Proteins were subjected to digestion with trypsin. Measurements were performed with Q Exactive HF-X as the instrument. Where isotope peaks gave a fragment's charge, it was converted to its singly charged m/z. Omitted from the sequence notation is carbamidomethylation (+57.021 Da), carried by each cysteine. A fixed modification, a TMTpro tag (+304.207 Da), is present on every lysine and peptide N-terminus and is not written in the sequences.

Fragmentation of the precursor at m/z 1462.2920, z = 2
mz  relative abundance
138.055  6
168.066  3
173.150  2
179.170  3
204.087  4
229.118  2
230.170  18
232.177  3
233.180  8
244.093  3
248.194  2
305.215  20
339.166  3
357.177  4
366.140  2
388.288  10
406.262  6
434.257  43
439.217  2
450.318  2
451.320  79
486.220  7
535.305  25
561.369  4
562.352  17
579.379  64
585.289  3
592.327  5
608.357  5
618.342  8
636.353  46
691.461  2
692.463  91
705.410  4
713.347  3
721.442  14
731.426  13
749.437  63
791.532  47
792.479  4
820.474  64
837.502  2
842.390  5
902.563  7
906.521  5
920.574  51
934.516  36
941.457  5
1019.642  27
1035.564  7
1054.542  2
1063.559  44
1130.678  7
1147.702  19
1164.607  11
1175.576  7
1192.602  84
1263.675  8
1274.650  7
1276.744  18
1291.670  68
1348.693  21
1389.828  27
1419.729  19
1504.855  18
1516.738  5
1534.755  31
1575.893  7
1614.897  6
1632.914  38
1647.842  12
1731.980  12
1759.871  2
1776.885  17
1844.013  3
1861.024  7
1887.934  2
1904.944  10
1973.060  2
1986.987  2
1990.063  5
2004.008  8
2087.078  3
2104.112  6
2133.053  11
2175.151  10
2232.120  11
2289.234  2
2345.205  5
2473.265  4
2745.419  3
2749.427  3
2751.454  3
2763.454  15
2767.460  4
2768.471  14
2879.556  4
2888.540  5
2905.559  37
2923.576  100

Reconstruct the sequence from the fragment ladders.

The precursor at m/z 1462.2920, charge 2+, has a neutral mass of 2922.569 Da.

The y ions, taken from the C-terminus, build up from water plus a proton (19.018):
y1 451.320: +432.302 = K(+304.21)
y2 579.379: +128.059 = Q
y3 692.463: +113.084 = L/I
y4 791.532: +99.069 = V
y5 920.574: +129.042 = E
y6 1019.642: +99.068 = V
y7 1147.702: +128.060 = Q
y8 1276.744: +129.042 = E
y9 1389.828: +113.084 = L/I
y10 1504.855: +115.027 = D
y11 1575.893: +71.038 = A
y12 1632.914: +57.021 = G
y13 1731.980: +99.066 = V
y14 1861.024: +129.044 = E
y15 1990.063: +129.039 = E
y16 2104.112: +114.049 = N
y17 2175.151: +71.039 = A
Subtracting the last y ion from MH+: 748.43 = a gap (residues unknown)

b ions read from the N-terminal end; the starting point is a proton (1.007):
b1 434.257: +433.250 = E with the terminal +304.21
b2 535.305: +101.048 = T
b3 636.353: +101.048 = T
b4 749.437: +113.084 = L/I
b5 820.474: +71.037 = A
b6 934.516: +114.042 = N
b7 1063.559: +129.043 = E
b8 1192.602: +129.043 = E
b9 1291.670: +99.068 = V
b10 1348.693: +57.023 = G
b11 1419.729: +71.036 = A
b12 1534.755: +115.026 = D
b13 1647.842: +113.087 = L/I
b14 1776.885: +129.043 = E
b15 1904.944: +128.059 = Q
b16 2004.008: +99.064 = V
b17 2133.053: +129.045 = E
b18 2232.120: +99.067 = V
b19 2345.205: +113.085 = L/I
b20 2473.265: +128.060 = Q
(MH+ - H2O) less the final b ion: 432.30 = K(+304.21)

The matched peptide reads ETTLANEEVGADLEQVEVLQK and has a calculated mass of 2922.568 Da. Telling L from I takes more than these masses.

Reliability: near certain, 99%
Annotated peaks:
229.118: EV internal
244.093: NE internal
305.215: tag ion
339.166: EQV-H2O internal
357.177: EQV internal
406.262: a1
434.257: b1
451.320: y1
486.220: DLEQ internal
535.305: b2
561.369: y2-H2O
562.352: y2-NH3
579.379: y2
608.357: a3
618.342: b3-H2O
636.353: b3
692.463: y3
721.442: a4
731.426: b4-H2O
749.437: b4
791.532: y4
792.479: a5
820.474: b5
902.563: y5-H2O
906.521: a6
920.574: y5
934.516: b6
1019.642: y6
1035.564: a7
1063.559: b7
1130.678: y7-NH3
1147.702: y7
1164.607: a8
1175.576: b8-NH3
1192.602: b8
1263.675: a9
1274.650: b9-NH3
1276.744: y8
1291.670: b9
1348.693: b10
1389.828: y9
1419.729: b11
1504.855: y10
1516.738: b12-H2O
1534.755: b12
1575.893: y11
1614.897: y12-H2O
1632.914: y12
1647.842: b13
1731.980: y13
1759.871: b14-NH3
1776.885: b14
1844.013: y14-NH3
1861.024: y14
1904.944: b15
1986.987: b16-NH3
1990.063: y15
2004.008: b16
2087.078: y16-NH3
2104.112: y16
2133.053: b17
2175.151: y17
2232.120: b18
2345.205: b19
2473.265: b20
2923.576: prec